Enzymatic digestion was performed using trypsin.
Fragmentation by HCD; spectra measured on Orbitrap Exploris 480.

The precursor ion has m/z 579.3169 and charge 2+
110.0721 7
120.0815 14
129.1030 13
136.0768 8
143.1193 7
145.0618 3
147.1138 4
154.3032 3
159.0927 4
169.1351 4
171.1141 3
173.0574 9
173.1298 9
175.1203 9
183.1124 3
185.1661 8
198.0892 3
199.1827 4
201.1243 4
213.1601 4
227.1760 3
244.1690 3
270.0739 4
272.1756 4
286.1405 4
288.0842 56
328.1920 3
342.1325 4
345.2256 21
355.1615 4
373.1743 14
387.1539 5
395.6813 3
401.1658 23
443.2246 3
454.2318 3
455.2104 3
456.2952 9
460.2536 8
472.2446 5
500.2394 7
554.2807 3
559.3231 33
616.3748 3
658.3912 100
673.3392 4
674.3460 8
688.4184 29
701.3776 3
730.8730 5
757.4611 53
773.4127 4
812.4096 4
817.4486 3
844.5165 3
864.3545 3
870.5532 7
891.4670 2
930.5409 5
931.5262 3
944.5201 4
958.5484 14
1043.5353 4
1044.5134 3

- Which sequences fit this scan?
  DGDLVVVDGLR (0.99)

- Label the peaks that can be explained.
  m/z 658.3912: y6+
m/z 288.0842: b3+
m/z 757.4611: y7+
m/z 559.3231: y5+
m/z 401.1658: b4+
m/z 345.2256: y3+
m/z 373.1743: a4+
m/z 175.1203: y1+
m/z 173.0574: b2+
m/z 185.1661: LV-CO internal
m/z 460.2536: y4+
m/z 143.1193: GL-CO internal
m/z 870.5532: y8+
m/z 500.2394: b5+
m/z 472.2446: a5+
m/z 270.0739: b3-H2O+
m/z 286.1405: GDL internal
m/z 213.1601: LV internal
m/z 145.0618: a2+
m/z 443.2246: y4-NH3+
m/z 171.1141: GL internal